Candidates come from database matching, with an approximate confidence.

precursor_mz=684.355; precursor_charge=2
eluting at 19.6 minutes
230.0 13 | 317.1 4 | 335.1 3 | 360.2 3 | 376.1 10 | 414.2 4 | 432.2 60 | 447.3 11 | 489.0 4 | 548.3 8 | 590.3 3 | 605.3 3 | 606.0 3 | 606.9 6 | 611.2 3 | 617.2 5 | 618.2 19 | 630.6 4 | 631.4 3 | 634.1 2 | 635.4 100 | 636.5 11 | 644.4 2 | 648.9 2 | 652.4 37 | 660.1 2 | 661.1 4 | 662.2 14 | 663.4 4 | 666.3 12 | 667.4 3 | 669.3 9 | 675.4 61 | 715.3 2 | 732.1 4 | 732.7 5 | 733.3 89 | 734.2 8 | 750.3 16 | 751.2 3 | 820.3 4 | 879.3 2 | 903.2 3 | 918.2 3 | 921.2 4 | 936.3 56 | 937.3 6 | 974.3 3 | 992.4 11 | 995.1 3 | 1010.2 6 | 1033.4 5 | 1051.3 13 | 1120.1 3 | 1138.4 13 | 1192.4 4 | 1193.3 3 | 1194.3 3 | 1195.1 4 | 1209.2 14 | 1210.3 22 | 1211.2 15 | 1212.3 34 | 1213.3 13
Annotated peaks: 376.1 (y1 +K[TMT6plex]); 447.3 (y2 +A); 548.3 (y3 +T); 635.4 (y4 +S); 750.3 (y5 +D); 879.3 (y6 +E); 936.3 (y7 +G); 1051.3 (y8 +D); 317.1 (b1 +[TMT6plex]-S); 432.2 (b2 +D); 489.0 (b3 +G); 618.2 (b4 +E); 733.3 (b5 +D); 820.3 (b6 +S); 921.2 (b7 +T); 992.4 (b8 +A); 617.2 (y4-H2O); 1033.4 (y8-H2O); 414.2 (b2-H2O); 715.3 (b5-H2O); 903.2 (b7-H2O); 974.3 (b8-H2O); 590.3 (a4); 675.4 (parent-H2O(2+)); 636.5 (y4+i); 734.2 (b5+i); 751.2 (y5+i); 937.3 (y7+i)
Sequences that fit:
1. [TMT6plex]-SDGEDSTAK[TMT6plex] (high)
Mods: a TMT 6/10/11-plex tag on the N-terminus and a TMT 6/10/11-plex tag on K9 | Cleavages seen: 8 of 8 | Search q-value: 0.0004 | Observed mass: 1366.695 Da | Peptide ends: one end was not made by the enzyme | Residues whose order the peaks leave open: none

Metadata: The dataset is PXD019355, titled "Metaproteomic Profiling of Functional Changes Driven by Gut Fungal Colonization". The sample derives from Mus musculus. The sample: material: jejunal tissue. Protease for the digest: trypsin. The peptide ions were fragmented by CID; the mass spectrometer was Orbitrap Fusion Lumos. Fragment m/z values are accurate only to about 0.5.